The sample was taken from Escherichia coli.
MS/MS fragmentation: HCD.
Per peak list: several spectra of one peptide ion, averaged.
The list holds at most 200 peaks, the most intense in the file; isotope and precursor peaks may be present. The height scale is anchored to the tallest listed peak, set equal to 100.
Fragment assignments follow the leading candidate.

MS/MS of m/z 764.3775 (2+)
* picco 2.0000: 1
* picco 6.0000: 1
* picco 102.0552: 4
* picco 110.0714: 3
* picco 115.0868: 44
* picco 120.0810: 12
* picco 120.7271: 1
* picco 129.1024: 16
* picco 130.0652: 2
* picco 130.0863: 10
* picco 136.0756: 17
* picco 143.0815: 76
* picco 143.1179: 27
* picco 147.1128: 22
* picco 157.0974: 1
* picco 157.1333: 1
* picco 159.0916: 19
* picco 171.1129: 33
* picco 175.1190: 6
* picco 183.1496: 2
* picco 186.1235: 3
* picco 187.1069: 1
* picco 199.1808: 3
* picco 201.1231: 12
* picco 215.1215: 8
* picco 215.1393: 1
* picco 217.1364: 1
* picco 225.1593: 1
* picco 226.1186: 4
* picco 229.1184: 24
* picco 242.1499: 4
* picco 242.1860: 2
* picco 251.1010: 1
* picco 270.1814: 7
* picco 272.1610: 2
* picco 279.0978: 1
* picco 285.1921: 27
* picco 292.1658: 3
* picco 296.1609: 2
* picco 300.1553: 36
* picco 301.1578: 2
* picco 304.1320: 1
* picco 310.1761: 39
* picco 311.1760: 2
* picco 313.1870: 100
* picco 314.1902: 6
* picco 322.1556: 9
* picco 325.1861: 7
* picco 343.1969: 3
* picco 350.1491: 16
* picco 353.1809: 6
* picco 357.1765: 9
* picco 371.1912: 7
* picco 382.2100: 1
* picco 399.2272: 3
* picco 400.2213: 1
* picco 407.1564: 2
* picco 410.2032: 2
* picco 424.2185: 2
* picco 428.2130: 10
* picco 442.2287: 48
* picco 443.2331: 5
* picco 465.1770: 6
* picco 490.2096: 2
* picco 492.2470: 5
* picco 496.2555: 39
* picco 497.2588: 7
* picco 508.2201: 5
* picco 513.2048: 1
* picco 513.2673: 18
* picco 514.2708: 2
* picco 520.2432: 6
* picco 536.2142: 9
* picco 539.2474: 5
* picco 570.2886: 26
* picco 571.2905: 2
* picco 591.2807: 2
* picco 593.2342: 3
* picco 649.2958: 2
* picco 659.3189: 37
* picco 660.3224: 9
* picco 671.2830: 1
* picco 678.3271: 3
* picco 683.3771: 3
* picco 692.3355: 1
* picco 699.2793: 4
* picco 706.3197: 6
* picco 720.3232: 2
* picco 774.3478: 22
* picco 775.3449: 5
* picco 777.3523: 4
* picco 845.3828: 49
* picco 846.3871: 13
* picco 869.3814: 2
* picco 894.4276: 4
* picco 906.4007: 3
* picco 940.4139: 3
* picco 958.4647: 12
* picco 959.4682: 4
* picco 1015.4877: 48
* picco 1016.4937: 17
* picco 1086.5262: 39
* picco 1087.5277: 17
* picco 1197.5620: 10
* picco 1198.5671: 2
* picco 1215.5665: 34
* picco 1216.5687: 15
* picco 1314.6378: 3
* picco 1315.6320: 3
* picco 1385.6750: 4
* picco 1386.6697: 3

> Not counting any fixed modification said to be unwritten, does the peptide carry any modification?
Yes. The peptide carries the following: carbamylation on the N-terminus.

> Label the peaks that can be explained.
102.0552 imm E, 115.0868 a1, 129.1024 y1-H2O, 130.0863 y1-NH3, 136.0756 imm Y, 143.0815 b1, 143.1179 int. AV-CO, 147.1128 y1, 159.0916 imm W, 171.1129 int. AV, 186.1235 a2, 201.1231 int. VE-CO, 229.1184 int. VE, 242.1499 int. AGI, 251.1010 int. DY-CO, 279.0978 int. DY, 285.1921 a3, 292.1658 y2-H2O, 300.1553 int. AVE, 301.1578 int. AVE iso1, 310.1761 y2, 311.1760 y2 iso1, 313.1870 b3, 314.1902 b3 iso1, 322.1556 int. YW-CO, 350.1491 int. YW, 357.1765 int. VEAG, 371.1912 int. AVEA, 424.2185 b4-H2O, 442.2287 b4, 443.2331 b4 iso1, 465.1770 int. DYW, 496.2555 y3, 497.2588 y3 iso1, 513.2673 b5, 514.2708 b5 iso1, 536.2142 int. ADYW, 570.2886 b6, 571.2905 b6 iso1, 659.3189 y4, 660.3224 y4 iso1, 683.3771 b7, 774.3478 y5, 775.3449 y5 iso1, 845.3828 y6, 846.3871 y6 iso1, 958.4647 y7, 959.4682 y7 iso1, 1015.4877 y8, 1016.4937 y8 iso1, 1086.5262 y9, 1087.5277 y9 iso1, 1197.5620 y10-H2O, 1198.5671 y10-H2O iso1, 1215.5665 y10, 1216.5687 y10 iso1, 1314.6378 y11, 1315.6320 y11 iso1, 1385.6750 y12, 1386.6697 y12 iso1

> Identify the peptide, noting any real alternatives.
{"[+43.0058]-VAVEAGIADYWYK": "99%"}

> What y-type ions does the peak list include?
y1, y2, y3, y4, y5, y6, y7, y8, y9, y10, y11 and y12.

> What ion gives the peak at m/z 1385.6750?
Peak at m/z 1385.6750, assigned y12: the last 12 residues (AVEAGIADYWYK), charge 1+.